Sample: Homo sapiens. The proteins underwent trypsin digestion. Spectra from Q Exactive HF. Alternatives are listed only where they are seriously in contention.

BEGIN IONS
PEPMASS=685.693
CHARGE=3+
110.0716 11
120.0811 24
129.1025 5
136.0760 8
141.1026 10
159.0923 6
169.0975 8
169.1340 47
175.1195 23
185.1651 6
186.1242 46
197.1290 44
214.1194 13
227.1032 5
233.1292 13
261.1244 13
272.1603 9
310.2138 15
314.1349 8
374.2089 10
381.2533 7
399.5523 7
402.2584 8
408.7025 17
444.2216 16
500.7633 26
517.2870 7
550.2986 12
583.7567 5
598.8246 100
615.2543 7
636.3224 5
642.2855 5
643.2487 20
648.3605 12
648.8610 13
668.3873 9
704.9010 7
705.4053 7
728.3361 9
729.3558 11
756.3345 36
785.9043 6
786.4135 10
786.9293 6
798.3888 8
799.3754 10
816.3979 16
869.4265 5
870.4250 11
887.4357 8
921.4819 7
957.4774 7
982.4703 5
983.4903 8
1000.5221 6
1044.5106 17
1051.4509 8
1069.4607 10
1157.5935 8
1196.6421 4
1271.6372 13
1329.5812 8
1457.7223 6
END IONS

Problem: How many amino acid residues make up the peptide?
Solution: Residue count: 18.

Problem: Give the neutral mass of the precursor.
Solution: Applying (m/z − 1.00728) × 3 yields 2054.057 Da.

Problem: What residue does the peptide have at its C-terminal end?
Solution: That is arginine (R).

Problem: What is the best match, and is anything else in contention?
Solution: NVTGILWNLSSSDHLKDR
Posterior probability: 99%

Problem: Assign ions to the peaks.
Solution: 110.07: immonium H, 159.09: immonium W, 175.12: y1, 186.12: a2, 214.12: b2, 272.16: int TGI, 636.32: y11(2+), 668.39: y5, 729.36: y12(2+), 785.90: y13(2+), 921.48: y16(2+), 957.48: y8, 1044.51: y9, 1157.59: y10, 1271.64: y11, 1457.72: y12